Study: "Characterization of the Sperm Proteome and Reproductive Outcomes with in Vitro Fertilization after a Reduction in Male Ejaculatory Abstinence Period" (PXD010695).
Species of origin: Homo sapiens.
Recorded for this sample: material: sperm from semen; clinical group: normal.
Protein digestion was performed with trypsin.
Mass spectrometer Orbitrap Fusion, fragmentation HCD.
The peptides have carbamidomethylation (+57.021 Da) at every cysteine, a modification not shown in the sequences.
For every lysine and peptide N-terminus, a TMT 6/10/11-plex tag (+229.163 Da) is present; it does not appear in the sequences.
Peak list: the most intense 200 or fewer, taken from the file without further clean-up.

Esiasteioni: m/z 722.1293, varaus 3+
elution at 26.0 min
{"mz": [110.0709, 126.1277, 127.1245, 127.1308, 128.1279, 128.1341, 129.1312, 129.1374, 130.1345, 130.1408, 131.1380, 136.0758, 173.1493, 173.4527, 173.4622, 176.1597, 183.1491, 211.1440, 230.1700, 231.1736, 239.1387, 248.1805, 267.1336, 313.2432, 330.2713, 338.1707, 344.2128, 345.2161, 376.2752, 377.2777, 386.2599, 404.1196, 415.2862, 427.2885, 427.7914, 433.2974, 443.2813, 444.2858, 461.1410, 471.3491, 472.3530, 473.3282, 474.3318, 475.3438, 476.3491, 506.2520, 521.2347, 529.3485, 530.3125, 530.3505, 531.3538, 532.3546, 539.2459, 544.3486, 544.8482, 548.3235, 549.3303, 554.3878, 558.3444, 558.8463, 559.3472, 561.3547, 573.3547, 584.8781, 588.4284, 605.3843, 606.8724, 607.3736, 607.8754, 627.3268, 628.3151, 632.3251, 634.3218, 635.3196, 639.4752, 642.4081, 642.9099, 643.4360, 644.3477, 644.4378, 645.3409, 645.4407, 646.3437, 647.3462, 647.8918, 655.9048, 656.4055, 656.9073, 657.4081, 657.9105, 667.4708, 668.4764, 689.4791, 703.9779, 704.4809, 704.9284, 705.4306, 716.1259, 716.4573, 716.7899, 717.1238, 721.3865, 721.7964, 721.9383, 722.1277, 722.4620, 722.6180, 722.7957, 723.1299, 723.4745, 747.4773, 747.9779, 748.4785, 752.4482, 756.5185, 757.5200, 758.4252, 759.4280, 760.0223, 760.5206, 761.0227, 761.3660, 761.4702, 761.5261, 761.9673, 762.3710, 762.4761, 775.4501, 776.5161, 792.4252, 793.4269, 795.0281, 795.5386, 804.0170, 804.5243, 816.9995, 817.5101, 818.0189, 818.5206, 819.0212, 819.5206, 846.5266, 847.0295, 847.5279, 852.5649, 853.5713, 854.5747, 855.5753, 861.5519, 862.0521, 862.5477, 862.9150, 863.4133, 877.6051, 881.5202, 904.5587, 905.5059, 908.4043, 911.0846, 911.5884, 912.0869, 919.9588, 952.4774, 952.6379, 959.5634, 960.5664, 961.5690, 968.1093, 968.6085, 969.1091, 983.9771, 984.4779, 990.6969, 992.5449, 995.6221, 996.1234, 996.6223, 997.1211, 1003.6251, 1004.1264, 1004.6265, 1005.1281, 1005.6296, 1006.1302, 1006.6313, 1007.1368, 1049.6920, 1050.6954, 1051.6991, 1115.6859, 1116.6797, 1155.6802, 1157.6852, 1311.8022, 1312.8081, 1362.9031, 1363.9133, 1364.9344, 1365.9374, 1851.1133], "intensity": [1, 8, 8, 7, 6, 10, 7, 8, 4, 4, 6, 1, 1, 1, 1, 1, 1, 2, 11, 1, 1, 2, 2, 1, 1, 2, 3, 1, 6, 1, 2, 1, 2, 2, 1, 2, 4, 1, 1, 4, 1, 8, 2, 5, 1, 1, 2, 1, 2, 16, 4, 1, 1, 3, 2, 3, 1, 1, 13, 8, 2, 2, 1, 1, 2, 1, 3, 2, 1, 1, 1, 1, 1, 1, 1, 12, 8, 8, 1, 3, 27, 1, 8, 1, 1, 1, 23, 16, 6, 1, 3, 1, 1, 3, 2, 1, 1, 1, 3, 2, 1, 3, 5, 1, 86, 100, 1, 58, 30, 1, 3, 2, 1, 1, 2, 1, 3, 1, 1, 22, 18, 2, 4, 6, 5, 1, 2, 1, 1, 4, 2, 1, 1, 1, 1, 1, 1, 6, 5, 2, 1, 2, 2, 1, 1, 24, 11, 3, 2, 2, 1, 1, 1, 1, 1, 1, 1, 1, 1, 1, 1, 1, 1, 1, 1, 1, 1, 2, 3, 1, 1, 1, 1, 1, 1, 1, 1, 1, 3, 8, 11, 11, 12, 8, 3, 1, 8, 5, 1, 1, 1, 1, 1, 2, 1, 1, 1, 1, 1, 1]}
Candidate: NVSN[+0.9840]LKPVPLIGPK [99%]
Modifications: deamidation on N4
Theoretical neutral mass: 2163.3600 Da
Bond coverage: 13 of 13
Observed mass: 2163.366 Da
Stretches of unproven order: none
Ions assigned: 126.1277 -> reporter ion; 127.1245 -> reporter ion; 127.1308 -> reporter ion; 128.1279 -> reporter ion; 128.1341 -> reporter ion; 129.1312 -> reporter ion; 129.1374 -> reporter ion; 130.1345 -> reporter ion; 130.1408 -> reporter ion; 131.1380 -> reporter ion; 183.1491 -> PL-CO internal; 211.1440 -> PL internal; 230.1700 -> tag ion; 231.1736 -> tag ion+i; 344.2128 -> b1; 345.2161 -> b1+i; 376.2752 -> y1; 377.2777 -> y1+i; 415.2862 -> a2; 427.2885 -> y6^2; 427.7914 -> y6^2+i; 443.2813 -> b2; 444.2858 -> b2+i; 471.3491 -> LK internal; 472.3530 -> LK internal+i; 473.3282 -> y2; 474.3318 -> y2+i; 530.3125 -> b3; 530.3505 -> y3; 531.3538 -> y3+i; 532.3546 -> y3+2i; 554.3878 -> KPV internal; 558.3444 -> b6^2; 558.8463 -> b6^2+i; 559.3472 -> b6^2+2i; 606.8724 -> b7^2; 607.3736 -> b7^2+i; 607.8754 -> b7^2+2i; 627.3268 -> b4-H2O; 628.3151 -> b4-NH3; 643.4360 -> y4; 644.4378 -> y4+i; 645.3409 -> b4; 645.4407 -> y4+2i; 646.3437 -> b4+i; 647.3462 -> b4+2i; 647.8918 -> b8-NH3^2; 656.4055 -> b8^2; 656.9073 -> b8^2+i; 657.4081 -> b8^2+2i; 657.9105 -> b8^2+3i; 667.4708 -> LKPV internal; 668.4764 -> LKPV internal+i; 703.9779 -> y9^2; 704.4809 -> y9^2+i; 704.9284 -> b9^2; 705.4306 -> b9^2+i; 716.1259 -> parent-H2O^3; 716.4573 -> parent-NH3^3; 716.7899 -> parent-NH3^3+i; 717.1238 -> parent-NH3^3+2i; 722.1277 -> parent^3; 722.4620 -> parent^3+i; 722.7957 -> parent^3+2i; 723.1299 -> parent^3+3i; 756.5185 -> y5; 757.5200 -> y5+i; 758.4252 -> b5; 759.4280 -> b5+i; 760.5206 -> y10^2; 761.0227 -> y10^2+i; 761.4702 -> b10^2; 761.5261 -> y10^2+2i; 761.9673 -> b10^2+i; 762.4761 -> b10^2+2i; 818.0189 -> b11^2; 818.5206 -> b11^2+i; 819.0212 -> b11^2+2i; 819.5206 -> b11^2+3i; 846.5266 -> b12^2; 847.0295 -> b12^2+i; 847.5279 -> b12^2+2i; 853.5713 -> y6; 854.5747 -> y6+i; 855.5753 -> y6+2i; 861.5519 -> y12^2; 862.0521 -> y12^2+i; 862.5477 -> y12^2+2i; 911.0846 -> y13^2; 911.5884 -> y13^2+i; 912.0869 -> y13^2+2i; 952.6379 -> y7; 1049.6920 -> y8; 1050.6954 -> y8+i; 1051.6991 -> y8+2i; 1115.6859 -> b6; 1116.6797 -> b6+i; 1311.8022 -> b8; 1312.8081 -> b8+i